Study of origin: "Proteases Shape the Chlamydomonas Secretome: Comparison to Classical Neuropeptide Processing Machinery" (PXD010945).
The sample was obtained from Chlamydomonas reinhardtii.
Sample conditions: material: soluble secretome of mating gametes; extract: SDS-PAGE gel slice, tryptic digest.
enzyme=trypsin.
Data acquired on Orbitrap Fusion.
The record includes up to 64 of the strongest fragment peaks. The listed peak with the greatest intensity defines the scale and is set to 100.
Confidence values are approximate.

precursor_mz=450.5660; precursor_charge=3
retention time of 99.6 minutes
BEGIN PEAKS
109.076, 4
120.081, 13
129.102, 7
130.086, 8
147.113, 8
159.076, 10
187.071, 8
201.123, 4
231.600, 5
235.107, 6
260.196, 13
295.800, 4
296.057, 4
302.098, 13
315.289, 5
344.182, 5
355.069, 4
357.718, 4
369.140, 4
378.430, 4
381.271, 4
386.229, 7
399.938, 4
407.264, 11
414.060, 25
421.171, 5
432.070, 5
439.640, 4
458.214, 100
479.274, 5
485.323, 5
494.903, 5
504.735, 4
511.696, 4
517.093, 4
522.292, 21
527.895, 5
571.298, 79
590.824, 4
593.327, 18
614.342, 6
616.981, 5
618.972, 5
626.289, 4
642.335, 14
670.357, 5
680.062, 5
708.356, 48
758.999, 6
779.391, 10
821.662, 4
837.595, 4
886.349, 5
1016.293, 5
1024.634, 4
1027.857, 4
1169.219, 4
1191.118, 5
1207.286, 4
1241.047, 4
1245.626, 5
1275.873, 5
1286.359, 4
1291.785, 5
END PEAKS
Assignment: RWDLADADFLK
Estimated confidence: almost certain, 99%
PTMs: none
Share of listed intensity explained: 62%
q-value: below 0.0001
From protein: 1,4-alpha-glucan branching enzyme (CHLRE_10g444700v5, A0A2K3DAR1)
Measured neutral mass: 1348.676 Da
Residues the ladder does not order: R1-D3
Annotated peaks:
BEGIN PEAKS
109.076, 4 n/a
120.081, 13 immonium F
129.102, 7 y1-H2O
130.086, 8 y1-NH3
147.113, 8 y1
159.076, 10 int. AD-CO
187.071, 8 int. AD
201.123, 4 n/a
231.600, 5 n/a
235.107, 6 n/a
260.196, 13 y2
295.800, 4 n/a
296.057, 4 n/a
302.098, 13 int. DAD
315.289, 5 n/a
344.182, 5 n/a
355.069, 4 n/a
357.718, 4 n/a
369.140, 4 n/a
378.430, 4 n/a
381.271, 4 n/a
386.229, 7 n/a
399.938, 4 n/a
407.264, 11 y3
414.060, 25 n/a
421.171, 5 n/a
432.070, 5 n/a
439.640, 4 n/a
458.214, 100 b3
479.274, 5 n/a
485.323, 5 n/a
494.903, 5 n/a
504.735, 4 n/a
511.696, 4 n/a
517.093, 4 n/a
522.292, 21 y4
527.895, 5 n/a
571.298, 79 b4
590.824, 4 n/a
593.327, 18 y5
614.342, 6 a5
616.981, 5 n/a
618.972, 5 n/a
626.289, 4 n/a
642.335, 14 b5
670.357, 5 n/a
680.062, 5 n/a
708.356, 48 y6
758.999, 6 n/a
779.391, 10 y7
821.662, 4 n/a
837.595, 4 n/a
886.349, 5 n/a
1016.293, 5 n/a
1024.634, 4 n/a
1027.857, 4 n/a
1169.219, 4 n/a
1191.118, 5 n/a
1207.286, 4 n/a
1241.047, 4 n/a
1245.626, 5 n/a
1275.873, 5 n/a
1286.359, 4 n/a
1291.785, 5 n/a
END PEAKS